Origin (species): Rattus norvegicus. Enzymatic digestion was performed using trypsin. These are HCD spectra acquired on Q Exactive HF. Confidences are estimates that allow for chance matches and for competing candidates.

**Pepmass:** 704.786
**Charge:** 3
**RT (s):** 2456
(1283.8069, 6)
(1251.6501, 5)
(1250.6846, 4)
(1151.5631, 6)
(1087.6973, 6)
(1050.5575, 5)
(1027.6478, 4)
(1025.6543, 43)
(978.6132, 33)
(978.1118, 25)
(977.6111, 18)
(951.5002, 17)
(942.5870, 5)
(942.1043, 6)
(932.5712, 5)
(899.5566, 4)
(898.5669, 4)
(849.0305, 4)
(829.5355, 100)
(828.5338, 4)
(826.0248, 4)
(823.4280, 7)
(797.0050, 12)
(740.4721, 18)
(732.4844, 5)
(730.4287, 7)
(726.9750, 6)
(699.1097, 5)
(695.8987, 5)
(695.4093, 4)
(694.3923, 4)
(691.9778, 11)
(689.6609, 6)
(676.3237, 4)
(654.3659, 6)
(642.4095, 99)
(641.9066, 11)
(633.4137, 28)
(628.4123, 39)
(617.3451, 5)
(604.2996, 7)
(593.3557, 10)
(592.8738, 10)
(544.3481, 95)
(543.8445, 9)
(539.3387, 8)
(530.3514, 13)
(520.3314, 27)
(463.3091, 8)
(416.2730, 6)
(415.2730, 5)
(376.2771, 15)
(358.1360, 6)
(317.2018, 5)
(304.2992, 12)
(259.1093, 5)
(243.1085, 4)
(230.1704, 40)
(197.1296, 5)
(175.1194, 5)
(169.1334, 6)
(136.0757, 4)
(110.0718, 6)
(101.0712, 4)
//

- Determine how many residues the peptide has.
  14 residues in total.

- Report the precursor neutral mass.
  It comes to 2111.336 Da, via (m/z − 1.00728) × 3.

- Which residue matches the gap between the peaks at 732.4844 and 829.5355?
  Between the peaks lies a gap of 97.0511, matching proline (P), for which the residue mass is 97.0528.

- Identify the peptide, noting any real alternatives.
  1. (tmt)-SVSNLK(tmt)PVPVIGSK(tmt) (confident)

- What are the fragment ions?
  376.2771: y1
463.3091: y2
520.3314: y3
633.4137: y4
732.4844: y5
829.5355: y6
415.2730: y6 2+
1025.6543: y8
849.0305: y12 2+
898.5669: y13 2+
317.2018: b1
416.2730: b2
617.3451: b4
730.4287: b5
1087.6973: b6
544.3481: b6 2+
592.8738: b7 2+
1283.8069: b8
642.4095: b8 2+
740.4721: b10 2+
797.0050: b11 2+
699.1097: prec-NH3 3+
169.1334: internal PV-CO
197.1296: internal PV
230.1704: whole tag

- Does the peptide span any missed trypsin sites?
  Count: 0.

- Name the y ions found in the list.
  y1, y2, y3, y4, y5, y6, y8, y12 and y13.

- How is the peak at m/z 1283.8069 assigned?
  m/z 1283.8069 = b8; the first 8 residues (SVSNLKPV), charge 1+.

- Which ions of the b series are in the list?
  b1, b2, b4, b5, b6, b7, b8, b10 and b11.